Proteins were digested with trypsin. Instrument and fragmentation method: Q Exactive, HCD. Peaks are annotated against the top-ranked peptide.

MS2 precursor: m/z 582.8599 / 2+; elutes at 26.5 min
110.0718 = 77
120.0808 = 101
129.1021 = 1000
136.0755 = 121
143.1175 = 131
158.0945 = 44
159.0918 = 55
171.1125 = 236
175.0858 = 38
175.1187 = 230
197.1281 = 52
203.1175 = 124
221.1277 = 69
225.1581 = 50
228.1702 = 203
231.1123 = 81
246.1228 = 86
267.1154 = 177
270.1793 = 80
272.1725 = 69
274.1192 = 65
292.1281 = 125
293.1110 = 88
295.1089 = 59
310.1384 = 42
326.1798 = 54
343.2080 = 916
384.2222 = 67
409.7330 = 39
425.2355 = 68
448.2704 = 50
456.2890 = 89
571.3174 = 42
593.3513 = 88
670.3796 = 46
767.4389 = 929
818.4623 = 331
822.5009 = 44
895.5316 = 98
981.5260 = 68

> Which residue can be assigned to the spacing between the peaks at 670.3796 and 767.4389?
The difference is 97.0593, which corresponds to proline (P), residue mass 97.0528.

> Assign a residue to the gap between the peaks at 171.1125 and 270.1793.
Observed 99.0668, residue mass 99.0684, matched to valine (V).

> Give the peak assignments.
143.1175 = a2, 158.0945 = y1-NH3, 171.1125 = b2, 175.1187 = y1, 197.1281 = int PV, 228.1702 = int VK, 270.1793 = b3, 326.1798 = y3-NH3, 343.2080 = y3, 384.2222 = y7++, 425.2355 = int PVLD, 448.2704 = y8++, 571.3174 = y5, 670.3796 = y6, 767.4389 = y7, 822.5009 = b8, 895.5316 = y8

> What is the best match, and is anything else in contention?
GIVKPVLDPAR
Est. probability: 99%

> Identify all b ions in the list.
b2, b3 and b8.